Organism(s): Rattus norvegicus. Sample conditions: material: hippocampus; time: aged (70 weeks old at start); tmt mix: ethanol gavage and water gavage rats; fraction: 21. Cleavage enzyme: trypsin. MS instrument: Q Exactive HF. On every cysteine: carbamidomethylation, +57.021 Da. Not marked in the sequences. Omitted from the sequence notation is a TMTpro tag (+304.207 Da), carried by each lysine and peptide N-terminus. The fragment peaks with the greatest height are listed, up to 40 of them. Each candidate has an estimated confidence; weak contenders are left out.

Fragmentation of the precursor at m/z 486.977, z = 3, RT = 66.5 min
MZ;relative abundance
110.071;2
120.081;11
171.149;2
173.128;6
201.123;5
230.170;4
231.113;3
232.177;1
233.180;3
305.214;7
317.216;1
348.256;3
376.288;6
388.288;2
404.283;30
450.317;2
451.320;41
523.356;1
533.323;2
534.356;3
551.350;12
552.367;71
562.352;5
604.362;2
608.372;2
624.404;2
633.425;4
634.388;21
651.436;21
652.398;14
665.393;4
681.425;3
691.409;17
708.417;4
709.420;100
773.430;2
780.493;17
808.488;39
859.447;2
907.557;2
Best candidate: VFTGVVTK [very high, 99%]
Molecular formula: C56[13C]14H117N11[15N]4O17 | Monoisotopic mass: 1457.9103 Da | Cleavages seen: 7 of 7 | Neutral mass: 1457.909 Da | Order not shown by the fragments: none
Fragment assignments: 451.320 -> y1+, 552.367 -> y2+, 651.436 -> y3+, 404.283 -> b1+, 551.350 -> b2+, 652.398 -> b3+, 709.420 -> b4+, 808.488 -> b5+, 907.557 -> b6+, 534.356 -> y2-H2O+, 633.425 -> y3-H2O+, 317.216 -> y3-H2O++, 634.388 -> b3-H2O+, 691.409 -> b4-H2O+, 376.288 -> a1+, 523.356 -> a2+, 624.404 -> a3+, 681.425 -> a4+, 780.493 -> a5+, 173.128 -> int(VT-CO), 201.123 -> int(VT), 120.081 -> F immonium, 305.214 -> whole tag